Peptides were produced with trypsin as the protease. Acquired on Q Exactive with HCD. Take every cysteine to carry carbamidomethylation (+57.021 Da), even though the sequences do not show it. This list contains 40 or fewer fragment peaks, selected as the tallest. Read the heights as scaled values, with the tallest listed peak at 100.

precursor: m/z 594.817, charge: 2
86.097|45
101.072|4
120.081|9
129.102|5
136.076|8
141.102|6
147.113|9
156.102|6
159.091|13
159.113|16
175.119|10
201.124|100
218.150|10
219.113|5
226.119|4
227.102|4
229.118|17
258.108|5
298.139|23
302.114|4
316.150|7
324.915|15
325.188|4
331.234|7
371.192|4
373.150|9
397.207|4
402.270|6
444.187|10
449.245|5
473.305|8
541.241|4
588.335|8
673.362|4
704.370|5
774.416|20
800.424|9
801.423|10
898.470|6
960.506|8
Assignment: DISVWDAAIAK
P(correct): 99%
Modified residues: none
Bond coverage: 9 of 10
Residues the ladder does not order: D1-I2
Peak assignments: 147.113 [y1], 218.150 [y2], 331.234 [y3], 402.270 [y4], 473.305 [y5], 588.335 [y6], 774.416 [y7], 960.506 [y9], 229.118 [b2], 316.150 [b3], 129.102 [y1-H2O], 298.139 [b3-H2O], 397.207 [b4-H2O], 201.124 [a2], 258.108 [int(DAA)], 302.114 [int(WD)], 371.192 [int(DAAI)], 373.150 [int(WDA)], 444.187 [int(WDAA)], 86.097 [immonium L/I], 159.091 [immonium W]